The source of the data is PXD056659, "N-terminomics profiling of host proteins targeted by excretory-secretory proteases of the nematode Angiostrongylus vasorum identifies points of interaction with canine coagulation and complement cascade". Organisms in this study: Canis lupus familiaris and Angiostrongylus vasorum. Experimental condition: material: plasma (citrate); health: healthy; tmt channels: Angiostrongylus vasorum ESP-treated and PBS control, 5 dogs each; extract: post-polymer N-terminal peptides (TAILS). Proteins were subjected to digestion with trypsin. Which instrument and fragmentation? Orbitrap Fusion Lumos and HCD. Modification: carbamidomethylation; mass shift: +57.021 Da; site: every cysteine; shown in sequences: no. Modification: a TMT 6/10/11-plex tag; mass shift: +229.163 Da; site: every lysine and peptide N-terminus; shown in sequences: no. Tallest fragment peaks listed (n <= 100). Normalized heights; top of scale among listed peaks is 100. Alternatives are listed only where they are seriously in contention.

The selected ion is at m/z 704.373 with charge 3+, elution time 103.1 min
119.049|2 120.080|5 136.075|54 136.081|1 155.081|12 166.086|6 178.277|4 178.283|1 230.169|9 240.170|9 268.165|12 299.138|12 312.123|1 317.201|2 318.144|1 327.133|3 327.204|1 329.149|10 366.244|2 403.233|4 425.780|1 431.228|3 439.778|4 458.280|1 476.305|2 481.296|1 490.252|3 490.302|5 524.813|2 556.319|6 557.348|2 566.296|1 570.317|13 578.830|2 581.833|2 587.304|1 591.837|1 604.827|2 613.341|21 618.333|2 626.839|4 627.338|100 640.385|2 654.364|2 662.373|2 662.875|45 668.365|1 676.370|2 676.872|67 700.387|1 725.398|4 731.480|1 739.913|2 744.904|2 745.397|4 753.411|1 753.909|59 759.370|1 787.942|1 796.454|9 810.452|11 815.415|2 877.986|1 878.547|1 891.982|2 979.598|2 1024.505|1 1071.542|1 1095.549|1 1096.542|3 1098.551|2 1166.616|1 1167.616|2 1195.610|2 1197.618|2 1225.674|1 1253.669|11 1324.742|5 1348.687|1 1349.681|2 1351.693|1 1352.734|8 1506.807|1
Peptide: SGKFTCNVPGIYYF (99%)
Matched intensity: 72%; Neutral mass: 2110.097 Da
Ions assigned: 627.34 b7^2; 676.87 b8^2; 753.91 b10^2; 136.08 imm(Y); 570.32 b6^2; 155.08 int PG; 299.14 int YY-CO; 268.17 int PGI; 1253.67 b7; 810.45 b11^2; 329.15 y2; 230.17 tag ion; 1352.73 b8; 166.09 y1; 120.08 imm(F); 490.30 b5^2; 1324.74 a8; 439.78 b4^2; 745.40 b10-NH3^2; 725.40 b9^2; 327.13 int YY; 431.23 int PGIY; 618.33 b7-H2O^2; 891.98 b12^2; 366.24 b3^2; 317.20 b1; 744.90 b10-H2O^2; 979.60 b5; 1506.81 b10; 1225.67 a7; 731.48 b3; 759.37 y6; 668.37 b8-NH3^2; 481.30 b5-H2O^2; 878.55 b4